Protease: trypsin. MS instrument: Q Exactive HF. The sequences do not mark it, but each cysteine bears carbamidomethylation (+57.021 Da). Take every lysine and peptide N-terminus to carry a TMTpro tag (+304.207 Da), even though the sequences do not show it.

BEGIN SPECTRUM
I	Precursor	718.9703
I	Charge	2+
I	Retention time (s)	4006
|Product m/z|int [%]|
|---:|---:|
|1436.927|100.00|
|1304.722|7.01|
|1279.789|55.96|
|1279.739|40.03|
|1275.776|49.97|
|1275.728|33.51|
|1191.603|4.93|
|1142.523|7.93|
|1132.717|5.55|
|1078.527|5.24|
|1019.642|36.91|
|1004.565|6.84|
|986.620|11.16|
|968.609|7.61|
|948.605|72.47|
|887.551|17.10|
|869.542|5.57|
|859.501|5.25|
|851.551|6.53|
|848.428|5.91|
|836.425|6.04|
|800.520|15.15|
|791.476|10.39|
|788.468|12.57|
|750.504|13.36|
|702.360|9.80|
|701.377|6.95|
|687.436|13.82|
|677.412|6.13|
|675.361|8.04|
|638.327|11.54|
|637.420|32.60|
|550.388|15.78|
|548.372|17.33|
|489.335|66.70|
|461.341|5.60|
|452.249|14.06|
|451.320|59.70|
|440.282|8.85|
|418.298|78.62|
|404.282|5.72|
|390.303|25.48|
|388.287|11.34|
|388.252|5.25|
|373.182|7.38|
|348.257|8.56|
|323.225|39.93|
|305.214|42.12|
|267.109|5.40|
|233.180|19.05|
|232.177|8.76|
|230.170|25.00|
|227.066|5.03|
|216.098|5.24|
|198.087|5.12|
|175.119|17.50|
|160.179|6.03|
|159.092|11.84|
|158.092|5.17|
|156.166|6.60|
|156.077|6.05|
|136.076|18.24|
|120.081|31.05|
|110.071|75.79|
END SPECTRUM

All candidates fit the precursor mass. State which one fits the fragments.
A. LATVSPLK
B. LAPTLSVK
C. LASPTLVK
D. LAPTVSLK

LAPTLSVK, labeled B.

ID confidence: secure, 99%
Explained peaks:
* 305.214 = intact tag
* 390.303 = a1
* 418.298 = b1
* 451.320 = y1
* 461.341 = a2
* 489.335 = b2
* 550.388 = y2
* 637.420 = y3
* 687.436 = b4
* 750.504 = y4
* 800.520 = b5
* 851.551 = y5
* 869.542 = b6-H2O
* 887.551 = b6
* 948.605 = y6
* 968.609 = b7-H2O
* 986.620 = b7
* 1019.642 = y7
* 1436.927 = precursor